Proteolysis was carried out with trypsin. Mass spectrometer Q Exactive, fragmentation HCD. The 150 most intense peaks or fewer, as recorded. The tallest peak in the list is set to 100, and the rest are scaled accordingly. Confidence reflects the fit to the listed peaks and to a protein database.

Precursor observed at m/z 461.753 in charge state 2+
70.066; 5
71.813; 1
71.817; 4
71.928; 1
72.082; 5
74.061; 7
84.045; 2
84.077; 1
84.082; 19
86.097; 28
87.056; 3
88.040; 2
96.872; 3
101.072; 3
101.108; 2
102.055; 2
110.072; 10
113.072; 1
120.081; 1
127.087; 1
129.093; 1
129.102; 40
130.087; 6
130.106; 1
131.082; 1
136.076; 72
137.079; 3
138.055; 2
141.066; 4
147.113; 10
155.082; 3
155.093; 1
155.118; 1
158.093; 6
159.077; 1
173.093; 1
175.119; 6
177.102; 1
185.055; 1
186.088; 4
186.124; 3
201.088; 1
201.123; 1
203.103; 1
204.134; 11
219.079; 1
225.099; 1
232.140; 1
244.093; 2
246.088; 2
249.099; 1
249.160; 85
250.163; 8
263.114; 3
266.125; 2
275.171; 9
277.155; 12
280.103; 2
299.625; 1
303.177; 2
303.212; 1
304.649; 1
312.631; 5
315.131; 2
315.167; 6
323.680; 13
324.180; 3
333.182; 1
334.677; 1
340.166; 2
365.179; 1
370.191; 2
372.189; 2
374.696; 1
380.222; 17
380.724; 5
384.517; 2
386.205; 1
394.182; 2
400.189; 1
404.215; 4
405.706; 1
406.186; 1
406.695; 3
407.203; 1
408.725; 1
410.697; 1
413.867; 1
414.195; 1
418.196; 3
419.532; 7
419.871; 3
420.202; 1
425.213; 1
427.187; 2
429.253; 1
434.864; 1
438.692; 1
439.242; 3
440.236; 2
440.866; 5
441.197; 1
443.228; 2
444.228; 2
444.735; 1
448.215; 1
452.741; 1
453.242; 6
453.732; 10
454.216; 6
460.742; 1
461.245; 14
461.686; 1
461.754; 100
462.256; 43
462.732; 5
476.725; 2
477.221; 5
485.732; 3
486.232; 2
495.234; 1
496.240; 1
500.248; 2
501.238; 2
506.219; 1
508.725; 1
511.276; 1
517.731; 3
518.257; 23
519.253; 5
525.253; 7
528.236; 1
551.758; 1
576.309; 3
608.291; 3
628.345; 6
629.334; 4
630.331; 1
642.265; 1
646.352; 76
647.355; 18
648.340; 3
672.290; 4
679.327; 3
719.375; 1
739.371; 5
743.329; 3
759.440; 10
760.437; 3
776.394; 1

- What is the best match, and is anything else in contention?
  YIKNEAGK, 99%

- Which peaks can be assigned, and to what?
  84.05 imm(E-H2O), 84.08 imm(K-NH3), 86.10 imm(L/I), 87.06 imm(N), 101.11 imm(K), 102.06 imm(E), 129.10 y1-H2O, 130.09 y1-NH3, 130.11 y1-H2O+i, 136.08 imm(Y), 137.08 imm(Y)+i, 147.11 y1, 173.09 internal EA-CO, 186.12 y2-H2O, 201.09 internal EA, 204.13 y2, 244.09 internal NE, 249.16 a2, 250.16 a2+i, 275.17 y3, 277.16 b2, 315.13 internal NEA, 315.17 y6-NH3²⁺, 323.68 y6²⁺, 324.18 y6²⁺+i, 372.19 internal KNE, 380.22 y7²⁺, 380.72 y7²⁺+i, 386.21 y4-H2O, 404.22 y4, 443.23 internal KNEA, 453.24 prec-NH3²⁺, 461.75 prec²⁺, 462.26 prec²⁺+i, 500.25 y5-H2O, 518.26 y5, 628.35 y6-H2O, 646.35 y6, 647.36 y6+i, 648.34 b5, 719.38 b6, 759.44 y7, 776.39 b7

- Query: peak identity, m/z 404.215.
  You are looking at y4 at m/z 404.215, which corresponds to the last 4 residues (EAGK), charge 1+.